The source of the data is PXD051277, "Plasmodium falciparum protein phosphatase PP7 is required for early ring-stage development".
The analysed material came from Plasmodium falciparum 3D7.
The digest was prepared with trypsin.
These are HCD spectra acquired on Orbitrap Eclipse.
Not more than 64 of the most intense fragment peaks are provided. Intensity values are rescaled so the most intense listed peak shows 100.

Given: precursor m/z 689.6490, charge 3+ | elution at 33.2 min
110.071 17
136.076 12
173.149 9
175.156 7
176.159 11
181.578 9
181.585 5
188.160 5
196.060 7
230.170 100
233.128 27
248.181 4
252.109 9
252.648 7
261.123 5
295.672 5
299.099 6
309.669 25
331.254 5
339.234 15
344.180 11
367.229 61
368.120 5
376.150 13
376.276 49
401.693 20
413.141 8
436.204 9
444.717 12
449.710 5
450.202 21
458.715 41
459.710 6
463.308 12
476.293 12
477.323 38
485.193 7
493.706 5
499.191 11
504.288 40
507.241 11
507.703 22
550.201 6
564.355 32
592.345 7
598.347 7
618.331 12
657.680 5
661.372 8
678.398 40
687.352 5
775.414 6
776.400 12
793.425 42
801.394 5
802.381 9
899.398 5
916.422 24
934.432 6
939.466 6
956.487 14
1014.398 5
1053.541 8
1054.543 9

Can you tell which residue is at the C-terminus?
Lysine (K).

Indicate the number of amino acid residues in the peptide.
13 residues.

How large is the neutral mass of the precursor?
It comes to 2065.925 Da, via (m/z − 1.00728) × 3.

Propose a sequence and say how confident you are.
(tmt)-HHNS(ph)DNPYDNSTK(tmt)
How sure: firm

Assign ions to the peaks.
Imm-H	110.07
Imm-Y	136.08
whole tag	230.17
int PY-28	233.13
int HN	252.11
b2(2+)	252.65
int PY	261.12
b3(2+)	309.67
a1	339.23
b4-98(2+)	344.18
b1	367.23
int PYD	376.15
y1	376.28
b5-98(2+)	401.69
b6-98(2+)	458.72
a2	476.29
y2	477.32
b6-17(2+)	499.19
b2	504.29
b7-98(2+)	507.24
b6(2+)	507.70
y3	564.36
b3	618.33
y4-17	661.37
y4	678.40
b4-98	687.35
y5-18	775.41
y5-17	776.40
y5	793.43
b5-98	802.38
b6-98	916.42
y6-17	939.47
y6	956.49
b6	1014.40
y7	1053.54
y7 13C	1054.54

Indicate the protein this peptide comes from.
U1 small nuclear ribonucleoprotein 70 kDa homolog, putative (PF3D7_1367100, Q8ID37), residues 371 to 383.

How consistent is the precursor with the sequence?
Calculation gives m/z 689.6493, hence an error of -0.4 ppm.